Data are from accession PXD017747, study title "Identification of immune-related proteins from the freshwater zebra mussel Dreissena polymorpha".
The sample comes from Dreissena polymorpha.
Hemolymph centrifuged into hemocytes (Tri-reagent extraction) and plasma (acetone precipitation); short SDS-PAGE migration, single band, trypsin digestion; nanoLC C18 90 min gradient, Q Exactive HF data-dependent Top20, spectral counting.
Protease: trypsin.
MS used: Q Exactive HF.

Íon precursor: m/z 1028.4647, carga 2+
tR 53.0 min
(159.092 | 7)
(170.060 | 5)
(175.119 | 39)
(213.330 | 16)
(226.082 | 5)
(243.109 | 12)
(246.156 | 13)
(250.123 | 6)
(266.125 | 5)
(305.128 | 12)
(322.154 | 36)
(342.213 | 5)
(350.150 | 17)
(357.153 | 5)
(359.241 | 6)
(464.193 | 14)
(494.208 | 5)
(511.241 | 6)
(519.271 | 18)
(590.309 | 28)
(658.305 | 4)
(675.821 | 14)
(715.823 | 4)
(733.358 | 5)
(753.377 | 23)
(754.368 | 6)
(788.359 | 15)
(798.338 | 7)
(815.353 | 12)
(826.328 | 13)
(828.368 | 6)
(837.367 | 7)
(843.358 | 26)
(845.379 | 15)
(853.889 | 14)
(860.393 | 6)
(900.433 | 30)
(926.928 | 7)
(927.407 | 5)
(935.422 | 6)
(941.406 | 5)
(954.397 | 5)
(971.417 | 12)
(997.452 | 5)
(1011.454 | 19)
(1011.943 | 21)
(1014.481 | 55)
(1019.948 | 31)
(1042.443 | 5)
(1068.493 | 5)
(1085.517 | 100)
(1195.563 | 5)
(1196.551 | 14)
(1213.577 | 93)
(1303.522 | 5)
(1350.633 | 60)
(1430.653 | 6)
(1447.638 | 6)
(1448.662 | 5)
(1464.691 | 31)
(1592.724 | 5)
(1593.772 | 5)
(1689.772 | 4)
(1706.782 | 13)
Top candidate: WYNQNHQANFYAC(cam)LAR (prob. 0.99)
Chemical formula: C92H126N28O25S; Monoisotopic mass: 2054.9170 Da; Share of listed intensity explained: 83%; Bonds covered: 15 of 15; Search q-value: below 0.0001; Protein: Secreted protein (DPMN_123999, A0A9D4GVC5); Location: 79-94; Precursor neutral mass: 2054.915 Da; Order not shown by the fragments: none
Ion assignments: 159.09 = imm W | 175.12 = y1 | 243.11 = int(NQ) | 246.16 = y2 | 266.13 = int(HQ) | 322.15 = a2 | 342.21 = y3-NH3 | 350.15 = b2 | 357.15 = int(NQN) | 359.24 = y3 | 464.19 = b3 | 494.21 = int(NQNH) | 519.27 = y4 | 590.31 = y5 | 675.82 = y11 2+ | 753.38 = y6 | 788.36 = y13-NH3 2+ | 815.35 = a6 | 826.33 = b6-NH3 | 843.36 = b6 | 845.38 = y14-NH3 2+ | 853.89 = y14 2+ | 900.43 = y7 | 935.42 = y15 2+ | 941.41 = b15 2+ | 954.40 = b7-NH3 | 971.42 = b7 | 997.45 = y8-NH3 | 1014.48 = y8 | 1019.95 = parent-NH3 2+ | 1042.44 = b8 | 1068.49 = y9-NH3 | 1085.52 = y9 | 1196.55 = y10-NH3 | 1213.58 = y10 | 1350.63 = y11 | 1447.64 = y12-NH3 | 1464.69 = y12 | 1592.72 = y13 | 1689.77 = y14-NH3 | 1706.78 = y14